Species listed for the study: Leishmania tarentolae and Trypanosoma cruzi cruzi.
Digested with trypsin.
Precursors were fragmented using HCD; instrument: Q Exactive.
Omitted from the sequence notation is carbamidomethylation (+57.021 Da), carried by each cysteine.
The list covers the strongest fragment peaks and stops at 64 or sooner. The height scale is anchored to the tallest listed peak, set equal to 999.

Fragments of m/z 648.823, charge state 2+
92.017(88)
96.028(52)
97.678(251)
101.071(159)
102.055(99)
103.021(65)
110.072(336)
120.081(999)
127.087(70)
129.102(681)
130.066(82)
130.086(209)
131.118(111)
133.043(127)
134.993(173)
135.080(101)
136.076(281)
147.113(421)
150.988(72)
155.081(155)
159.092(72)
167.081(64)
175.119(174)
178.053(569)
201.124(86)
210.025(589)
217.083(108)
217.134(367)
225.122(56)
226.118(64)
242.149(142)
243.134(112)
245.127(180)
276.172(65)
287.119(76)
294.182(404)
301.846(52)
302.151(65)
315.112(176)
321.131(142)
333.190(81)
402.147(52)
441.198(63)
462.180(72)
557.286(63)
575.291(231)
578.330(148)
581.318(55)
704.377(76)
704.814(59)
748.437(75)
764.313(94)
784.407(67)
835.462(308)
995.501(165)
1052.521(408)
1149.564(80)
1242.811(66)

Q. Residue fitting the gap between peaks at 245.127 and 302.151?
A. The two peaks differ by 57.024; this matches glycine (G), residue mass 57.021.

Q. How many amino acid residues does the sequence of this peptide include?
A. The peptide is 12 residues long.

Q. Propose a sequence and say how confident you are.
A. FPGCSVANGLFK (confidence 99%)

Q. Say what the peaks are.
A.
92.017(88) [unknown]
96.028(52) [unknown]
97.678(251) [unknown]
101.071(159) [unknown]
102.055(99) [unknown]
103.021(65) [unknown]
110.072(336) [unknown]
120.081(999) [immonium F]
127.087(70) [int(PG-CO)]
129.102(681) [y1-H2O]
130.066(82) [unknown]
130.086(209) [y1-NH3]
131.118(111) [unknown]
133.043(127) [immonium C(cam)]
134.993(173) [unknown]
135.080(101) [unknown]
136.076(281) [unknown]
147.113(421) [y1]
150.988(72) [unknown]
155.081(155) [int(PG)]
159.092(72) [unknown]
167.081(64) [unknown]
175.119(174) [unknown]
178.053(569) [unknown]
201.124(86) [unknown]
210.025(589) [unknown]
217.083(108) [unknown]
217.134(367) [a2]
225.122(56) [unknown]
226.118(64) [unknown]
242.149(142) [unknown]
243.134(112) [unknown]
245.127(180) [b2]
276.172(65) [y2-H2O]
287.119(76) [unknown]
294.182(404) [y2]
301.846(52) [unknown]
302.151(65) [b3]
315.112(176) [int(PGC)]
321.131(142) [unknown]
333.190(81) [unknown]
402.147(52) [int(PGCS)]
441.198(63) [unknown]
462.180(72) [b4]
557.286(63) [unknown]
575.291(231) [y11++]
578.330(148) [y5]
581.318(55) [unknown]
704.377(76) [unknown]
704.814(59) [unknown]
748.437(75) [y7]
764.313(94) [unknown]
784.407(67) [unknown]
835.462(308) [y8]
995.501(165) [y9]
1052.521(408) [y10]
1149.564(80) [y11]
1242.811(66) [unknown]

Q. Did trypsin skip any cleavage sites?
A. No.

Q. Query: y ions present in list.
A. y1, y2, y5, y7, y8, y9, y10 and y11.

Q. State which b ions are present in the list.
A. b2, b3 and b4.